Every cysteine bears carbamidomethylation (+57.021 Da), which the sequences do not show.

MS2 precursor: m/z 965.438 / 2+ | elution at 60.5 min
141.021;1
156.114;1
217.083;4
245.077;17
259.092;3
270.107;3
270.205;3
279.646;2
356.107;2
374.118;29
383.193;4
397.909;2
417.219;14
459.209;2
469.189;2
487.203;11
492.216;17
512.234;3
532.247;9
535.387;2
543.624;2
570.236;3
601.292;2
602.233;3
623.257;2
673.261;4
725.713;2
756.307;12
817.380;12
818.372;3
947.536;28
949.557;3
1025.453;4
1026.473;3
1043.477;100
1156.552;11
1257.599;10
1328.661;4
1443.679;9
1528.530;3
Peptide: DEEIDATIPEGIDDQNR
Match probability: 0.99
Close rivals: n/a
Monoisotopic mass: 1928.8599 Da
Intensity explained: 75%
Protein match: Chaperone protein DnaJ (dnaJ, A0A1Q2PQG5)
Organism: Helicobacter pylori
Neutral mass: 1928.861 Da
Stretches of unproven order: D1-E2, P9-E10, G11-D13, Q15-R17
Matched peaks: 417.219 (y3+) | 532.247 (y4+) | 817.380 (y7+) | 1043.477 (y9+) | 1156.552 (y10+) | 1257.599 (y11+) | 1328.661 (y12+) | 1443.679 (y13+) | 245.077 (b2+) | 374.118 (b3+) | 487.203 (b4+) | 602.233 (b5+) | 673.261 (b6+) | 1025.453 (y9-H2O+) | 356.107 (b3-H2O+) | 469.189 (b4-H2O+) | 756.307 (b7-H2O+) | 217.083 (a2+) | 459.209 (a4+) | 259.092 (internal EE) | 512.234 (internal PEGID)

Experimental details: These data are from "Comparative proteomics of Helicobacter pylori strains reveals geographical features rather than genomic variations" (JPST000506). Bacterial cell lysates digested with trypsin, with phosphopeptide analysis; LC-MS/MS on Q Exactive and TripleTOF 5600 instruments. The sample: organism: Helicobacter pylori. Digest: trypsin.